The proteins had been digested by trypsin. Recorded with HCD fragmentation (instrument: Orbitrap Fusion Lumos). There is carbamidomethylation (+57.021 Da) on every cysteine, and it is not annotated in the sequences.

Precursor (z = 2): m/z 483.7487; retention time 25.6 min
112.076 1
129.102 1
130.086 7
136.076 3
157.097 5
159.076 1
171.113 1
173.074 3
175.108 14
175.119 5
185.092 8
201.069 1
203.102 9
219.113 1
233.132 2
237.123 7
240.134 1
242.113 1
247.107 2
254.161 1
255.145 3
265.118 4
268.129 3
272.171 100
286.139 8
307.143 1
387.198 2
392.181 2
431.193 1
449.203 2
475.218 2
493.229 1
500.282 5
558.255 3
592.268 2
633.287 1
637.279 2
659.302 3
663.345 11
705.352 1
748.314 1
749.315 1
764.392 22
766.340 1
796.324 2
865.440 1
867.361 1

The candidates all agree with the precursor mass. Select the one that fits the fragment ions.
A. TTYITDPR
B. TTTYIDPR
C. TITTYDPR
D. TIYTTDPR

B
Matches (b and y ions) = 6 for A, 8 for B, 4 for C and 4 for D.

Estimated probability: 0.99
Assigned peaks: 136.076 [Imm-Y], 175.108 [a2], 175.119 [y1], 185.092 [b2-H2O], 203.102 [b2], 237.123 [int. TY-CO], 247.107 [int. TY-H2O], 254.161 [y2-H2O], 255.145 [y2-NH3], 265.118 [int. TY], 272.171 [y2], 286.139 [b3-H2O], 387.198 [y3], 392.181 [int. YID], 449.203 [b4-H2O], 493.229 [int. TYID], 500.282 [y4], 663.345 [y5], 764.392 [y6], 865.440 [y7]